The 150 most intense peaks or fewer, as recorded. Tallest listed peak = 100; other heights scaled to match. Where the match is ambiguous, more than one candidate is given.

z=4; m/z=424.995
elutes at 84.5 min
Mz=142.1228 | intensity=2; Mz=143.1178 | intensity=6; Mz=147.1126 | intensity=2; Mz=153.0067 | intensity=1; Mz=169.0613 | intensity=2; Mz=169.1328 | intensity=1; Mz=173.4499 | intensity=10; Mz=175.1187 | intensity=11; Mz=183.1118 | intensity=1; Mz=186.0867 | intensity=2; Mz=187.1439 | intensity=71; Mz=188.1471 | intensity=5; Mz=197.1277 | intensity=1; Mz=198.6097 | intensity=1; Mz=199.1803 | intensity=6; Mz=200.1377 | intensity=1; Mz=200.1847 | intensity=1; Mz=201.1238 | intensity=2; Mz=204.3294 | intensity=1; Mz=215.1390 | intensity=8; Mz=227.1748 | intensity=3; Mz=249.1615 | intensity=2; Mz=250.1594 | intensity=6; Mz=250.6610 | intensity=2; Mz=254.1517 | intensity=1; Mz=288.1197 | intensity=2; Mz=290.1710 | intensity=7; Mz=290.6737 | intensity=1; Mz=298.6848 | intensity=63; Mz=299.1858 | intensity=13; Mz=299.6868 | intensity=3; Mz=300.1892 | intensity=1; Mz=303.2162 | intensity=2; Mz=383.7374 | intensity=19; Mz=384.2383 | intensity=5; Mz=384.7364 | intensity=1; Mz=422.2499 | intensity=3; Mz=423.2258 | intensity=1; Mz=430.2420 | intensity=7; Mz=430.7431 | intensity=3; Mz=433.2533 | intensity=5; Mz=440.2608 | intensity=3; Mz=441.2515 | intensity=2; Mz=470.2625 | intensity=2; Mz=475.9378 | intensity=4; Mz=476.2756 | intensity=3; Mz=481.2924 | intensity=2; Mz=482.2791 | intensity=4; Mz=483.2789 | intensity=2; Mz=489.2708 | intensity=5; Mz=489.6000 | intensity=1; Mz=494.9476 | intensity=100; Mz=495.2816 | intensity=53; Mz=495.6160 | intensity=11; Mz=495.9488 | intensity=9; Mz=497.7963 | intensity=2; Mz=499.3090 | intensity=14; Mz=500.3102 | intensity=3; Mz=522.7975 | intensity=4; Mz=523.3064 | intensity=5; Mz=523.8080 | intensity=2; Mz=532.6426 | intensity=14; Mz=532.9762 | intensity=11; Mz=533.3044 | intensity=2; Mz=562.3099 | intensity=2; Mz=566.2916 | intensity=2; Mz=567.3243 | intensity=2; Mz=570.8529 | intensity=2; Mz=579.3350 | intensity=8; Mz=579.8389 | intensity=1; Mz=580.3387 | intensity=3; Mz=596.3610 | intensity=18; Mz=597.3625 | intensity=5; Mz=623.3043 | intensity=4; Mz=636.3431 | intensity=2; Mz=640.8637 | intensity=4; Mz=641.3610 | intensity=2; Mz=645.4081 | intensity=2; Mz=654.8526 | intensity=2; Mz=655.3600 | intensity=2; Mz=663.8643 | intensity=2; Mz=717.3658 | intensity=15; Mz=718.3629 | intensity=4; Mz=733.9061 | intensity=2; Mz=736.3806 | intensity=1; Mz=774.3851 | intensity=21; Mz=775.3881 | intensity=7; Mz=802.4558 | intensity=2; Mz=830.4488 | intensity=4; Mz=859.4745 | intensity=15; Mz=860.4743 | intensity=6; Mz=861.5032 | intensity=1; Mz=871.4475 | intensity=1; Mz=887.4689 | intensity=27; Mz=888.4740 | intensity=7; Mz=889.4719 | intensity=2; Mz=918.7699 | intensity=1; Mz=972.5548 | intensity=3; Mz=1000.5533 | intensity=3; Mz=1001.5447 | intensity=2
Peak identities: y(1) = 175.1187, internal-GQ = 186.0867, a(2) = 187.1439, a(2) iso1 = 188.1471, b(2)-H2O = 197.1277, b(2) = 215.1390, y(4)++ = 250.1594, y(4)++ iso1 = 250.6610, b(3)-H2O = 254.1517, y(5)-NH3++ = 290.1710, y(5)-NH3++ iso1 = 290.6737, y(5)++ = 298.6848, y(5)++ iso1 = 299.1858, y(5)++ iso2 = 299.6868, y(5)++ iso3 = 300.1892, y(7)++ = 383.7374, y(7)++ iso1 = 384.2383, y(7)++ iso2 = 384.7364, internal-PPAR = 422.2499, y(11)+++ = 433.2533, y(8)++ = 441.2515, y(12)+++ = 475.9378, y(12)+++ iso1 = 476.2756, y(4)-NH3 = 482.2791, y(4)-NH3 iso1 = 483.2789, y(13)+++ = 494.9476, y(13)+++ iso1 = 495.2816, y(13)+++ iso2 = 495.6160, y(13)+++ iso3 = 495.9488, y(9)++ = 497.7963, y(4) = 499.3090, y(4) iso1 = 500.3102, y(14)+++ = 532.6426, y(14)+++ iso1 = 532.9762, y(10)-NH3++ = 567.3243, y(5)-NH3 = 579.3350, y(5)-NH3 iso1 = 580.3387, y(5) = 596.3610, y(5) iso1 = 597.3625, y(11)-NH3++ = 640.8637, y(11)-NH3++ iso1 = 641.3610
Candidate sequences:
- TLGQFRLDGIPPARR | 0.99
Modifications: none
Elemental formula: C75H125N25O20
Bonds covered: 10 of 14
Measured neutral mass: 1695.951 Da
Stretches of unproven order: F5-R6, G9-I10, P12-R14

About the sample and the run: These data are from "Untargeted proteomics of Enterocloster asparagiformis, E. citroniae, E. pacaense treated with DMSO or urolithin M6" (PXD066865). Study of urolithin metabolism by gut Enterocloster species. Cultures of E. asparagiformis, E. citroniae and E. pacaense were treated with urolithin M6 or DMSO vehicle, and untargeted proteomics was used to find proteins induced by the urolithin, leading to a 10-hydroxy urolithin dehydroxylase operon (uxd). Sample details: material: cell lysate; treatment: vehicle (DMSO); time: 4 h. Proteins were digested with trypsin. Acquired on Orbitrap Fusion.